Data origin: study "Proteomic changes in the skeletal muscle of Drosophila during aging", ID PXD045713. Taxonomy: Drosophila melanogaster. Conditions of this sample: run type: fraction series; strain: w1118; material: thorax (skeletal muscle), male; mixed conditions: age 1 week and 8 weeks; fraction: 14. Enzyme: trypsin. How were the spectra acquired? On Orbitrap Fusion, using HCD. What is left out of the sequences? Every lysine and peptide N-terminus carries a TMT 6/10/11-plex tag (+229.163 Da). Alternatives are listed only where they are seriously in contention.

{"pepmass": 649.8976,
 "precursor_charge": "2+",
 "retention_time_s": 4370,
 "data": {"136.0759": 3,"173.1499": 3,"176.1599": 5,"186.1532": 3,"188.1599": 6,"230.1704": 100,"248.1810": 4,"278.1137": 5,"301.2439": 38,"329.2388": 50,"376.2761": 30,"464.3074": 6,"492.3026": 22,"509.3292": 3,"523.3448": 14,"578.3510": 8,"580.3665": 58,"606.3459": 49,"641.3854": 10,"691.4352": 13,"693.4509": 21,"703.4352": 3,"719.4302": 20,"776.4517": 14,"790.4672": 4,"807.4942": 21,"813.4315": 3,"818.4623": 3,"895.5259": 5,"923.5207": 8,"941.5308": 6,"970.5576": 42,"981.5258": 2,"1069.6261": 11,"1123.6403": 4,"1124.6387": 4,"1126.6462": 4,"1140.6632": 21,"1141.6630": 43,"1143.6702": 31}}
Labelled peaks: 376.28 = y1, 523.34 = y2, 580.37 = y3, 693.45 = y4, 807.49 = y5, 970.56 = y6, 329.24 = b1, 492.30 = b2, 606.35 = b3, 719.43 = b4, 776.45 = b5, 923.52 = b6, 790.47 = y5-NH3, 301.24 = a1, 464.31 = a2, 578.35 = a3, 691.44 = a4, 895.53 = a6, 641.39 = parent-NH3++, 278.11 = int(YN), 136.08 = Imm-Y, 230.17 = intact tag
First choice: VYNIGFK
Confidence in the match: 0.99
Elemental formula: C57[13C]8H101N11[15N]2O14
Precursor error: +0.5 ppm
Matched intensity: 77%
Bonds covered: 6 of 6
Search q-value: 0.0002
Neutral mass: 1297.781 Da
Residues whose order the peaks leave open: none